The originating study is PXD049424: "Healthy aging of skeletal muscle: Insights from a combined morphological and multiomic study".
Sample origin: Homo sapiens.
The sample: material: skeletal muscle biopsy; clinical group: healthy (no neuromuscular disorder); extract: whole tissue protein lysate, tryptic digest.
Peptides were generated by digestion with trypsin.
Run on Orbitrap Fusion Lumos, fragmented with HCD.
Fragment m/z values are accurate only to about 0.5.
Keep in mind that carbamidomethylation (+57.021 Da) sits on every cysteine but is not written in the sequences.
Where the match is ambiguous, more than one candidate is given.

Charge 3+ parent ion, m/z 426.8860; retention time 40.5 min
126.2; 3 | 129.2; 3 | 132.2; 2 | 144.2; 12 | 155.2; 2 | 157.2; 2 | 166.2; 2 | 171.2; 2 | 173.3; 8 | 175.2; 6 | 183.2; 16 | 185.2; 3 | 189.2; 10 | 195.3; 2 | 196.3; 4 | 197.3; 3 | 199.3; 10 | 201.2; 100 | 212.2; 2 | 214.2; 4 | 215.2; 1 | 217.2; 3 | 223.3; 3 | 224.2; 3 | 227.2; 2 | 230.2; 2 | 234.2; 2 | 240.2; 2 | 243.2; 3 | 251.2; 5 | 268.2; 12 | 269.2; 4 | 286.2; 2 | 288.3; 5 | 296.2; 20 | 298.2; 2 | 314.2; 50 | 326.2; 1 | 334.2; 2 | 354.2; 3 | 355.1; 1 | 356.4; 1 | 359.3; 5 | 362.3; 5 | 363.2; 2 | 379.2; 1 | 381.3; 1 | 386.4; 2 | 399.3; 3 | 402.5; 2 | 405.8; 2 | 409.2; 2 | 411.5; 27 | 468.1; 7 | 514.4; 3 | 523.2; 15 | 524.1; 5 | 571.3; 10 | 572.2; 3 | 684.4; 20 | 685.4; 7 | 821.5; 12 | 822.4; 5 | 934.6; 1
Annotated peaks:
m/z 175.2: y1
m/z 217.2: b2
m/z 157.2: y1-H2O
m/z 199.3: b2-H2O
m/z 189.2: a2
m/z 173.3: y3 2+ or b4 2+
m/z 523.2: y10-H2O 2+ or y10-NH3 2+
Plausible peptides:
1) DTAGQEKFGGLR, 45%
2) none of these, 55%
Observed mass: 1277.636 Da